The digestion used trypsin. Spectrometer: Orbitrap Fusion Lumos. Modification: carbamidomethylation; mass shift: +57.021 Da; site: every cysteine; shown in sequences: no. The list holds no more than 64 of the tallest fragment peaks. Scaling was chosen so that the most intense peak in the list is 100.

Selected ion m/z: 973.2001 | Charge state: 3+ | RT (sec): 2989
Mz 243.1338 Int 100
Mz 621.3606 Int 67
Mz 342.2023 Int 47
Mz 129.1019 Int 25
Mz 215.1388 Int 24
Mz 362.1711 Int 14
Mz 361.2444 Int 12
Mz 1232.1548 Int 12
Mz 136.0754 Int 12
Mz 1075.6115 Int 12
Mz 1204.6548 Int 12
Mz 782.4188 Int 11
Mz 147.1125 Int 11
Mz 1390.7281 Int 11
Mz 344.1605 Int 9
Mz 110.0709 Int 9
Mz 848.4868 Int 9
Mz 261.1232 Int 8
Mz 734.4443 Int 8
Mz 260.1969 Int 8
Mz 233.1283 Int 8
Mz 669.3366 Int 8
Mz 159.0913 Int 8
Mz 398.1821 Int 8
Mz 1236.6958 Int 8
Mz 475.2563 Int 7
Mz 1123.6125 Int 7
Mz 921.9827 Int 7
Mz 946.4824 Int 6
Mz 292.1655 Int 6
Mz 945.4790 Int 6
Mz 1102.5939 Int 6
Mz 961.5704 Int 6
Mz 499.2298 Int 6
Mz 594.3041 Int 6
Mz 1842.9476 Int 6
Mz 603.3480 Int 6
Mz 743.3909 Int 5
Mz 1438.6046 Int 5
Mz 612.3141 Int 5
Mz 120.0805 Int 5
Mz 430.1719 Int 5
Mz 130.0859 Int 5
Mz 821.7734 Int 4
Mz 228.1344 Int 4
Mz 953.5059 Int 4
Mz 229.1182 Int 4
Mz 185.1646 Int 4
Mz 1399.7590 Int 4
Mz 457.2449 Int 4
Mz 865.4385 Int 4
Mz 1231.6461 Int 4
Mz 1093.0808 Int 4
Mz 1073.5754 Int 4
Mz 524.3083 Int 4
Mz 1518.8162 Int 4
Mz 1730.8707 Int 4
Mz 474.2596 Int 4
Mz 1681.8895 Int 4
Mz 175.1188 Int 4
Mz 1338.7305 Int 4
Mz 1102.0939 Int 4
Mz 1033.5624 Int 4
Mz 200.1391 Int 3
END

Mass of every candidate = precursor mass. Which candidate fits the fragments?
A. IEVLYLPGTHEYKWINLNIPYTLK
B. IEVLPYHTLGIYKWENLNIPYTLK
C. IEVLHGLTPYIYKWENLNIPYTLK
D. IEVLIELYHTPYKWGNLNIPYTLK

Selected: B, IEVLPYHTLGIYKWENLNIPYTLK. Matched b and y ions: 16 for A, 23 for B, 21 for C and 14 for D.

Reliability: very strong, 99%
Peak annotations:
110.0709,immonium H
129.1019,y1-H2O
130.0859,y1-NH3
136.0754,immonium Y
147.1125,y1
159.0913,immonium W
200.1391,int NL-CO
215.1388,a2
228.1344,int NL
229.1182,int EV
233.1283,int PY-CO
243.1338,b2
260.1969,y2
261.1232,int PY
292.1655,int YK
342.2023,b3
344.1605,int PYT-H2O
361.2444,y3
362.1711,int PYT
398.1821,int PYH
430.1719,int WEN
475.2563,int IPYT
499.2298,int PYHT
524.3083,y4
603.3480,y5-H2O
612.3141,int PYHTL
621.3606,y5
669.3366,int PYHTLG
734.4443,y6
848.4868,y7
921.9827,b15^2
953.5059,b8
961.5704,y8
1033.5624,y17^2
1075.6115,y9
1093.0808,y18-H2O^2
1102.0939,y18^2
1102.5939,y18^2+i
1123.6125,b10
1204.6548,y10
1232.1548,y20^2
1236.6958,b11
1390.7281,y11
1399.7590,b12
1518.8162,y12
1681.8895,y13